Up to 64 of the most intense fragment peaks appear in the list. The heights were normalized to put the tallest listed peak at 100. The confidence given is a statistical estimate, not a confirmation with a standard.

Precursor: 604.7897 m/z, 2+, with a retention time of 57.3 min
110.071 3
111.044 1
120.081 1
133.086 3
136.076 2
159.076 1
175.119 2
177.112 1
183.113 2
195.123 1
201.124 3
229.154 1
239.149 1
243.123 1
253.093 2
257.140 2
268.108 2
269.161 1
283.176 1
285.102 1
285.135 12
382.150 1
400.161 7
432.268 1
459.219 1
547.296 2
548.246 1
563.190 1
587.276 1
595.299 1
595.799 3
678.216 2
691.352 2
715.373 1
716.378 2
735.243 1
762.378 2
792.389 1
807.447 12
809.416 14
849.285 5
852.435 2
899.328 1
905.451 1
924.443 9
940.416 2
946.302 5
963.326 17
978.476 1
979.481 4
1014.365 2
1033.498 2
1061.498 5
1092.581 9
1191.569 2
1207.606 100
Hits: {"FHDPELSNHL": "90%"}
Formula: C54H77N15O17
Precursor error: +2.2 ppm
Share of listed intensity explained: 21%
Cleavages seen: 4 of 9
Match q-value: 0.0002
Precursor neutral mass: 1207.565 Da
Assignments:
- y7, 809.416
- b2, 285.135
- y8, 924.443
- b3, 400.161
- y9, 1061.498
- H immonium, 110.071
- a2, 257.140
- b8, 940.416
- y2, 269.161
- y7-NH3, 792.389
- F immonium, 120.081
- b3-H2O, 382.150

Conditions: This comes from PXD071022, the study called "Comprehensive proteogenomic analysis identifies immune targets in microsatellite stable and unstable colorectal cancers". Taxon: Homo sapiens. Sample details: material: primary tumor tissue (colon); clinical group: colorectal adenocarcinoma; extract: HLA class I peptides (W6/32 immunoprecipitation). Digestion: none; peptides measured without protease treatment. The mass spectrometer used for acquisition was Orbitrap Ascend.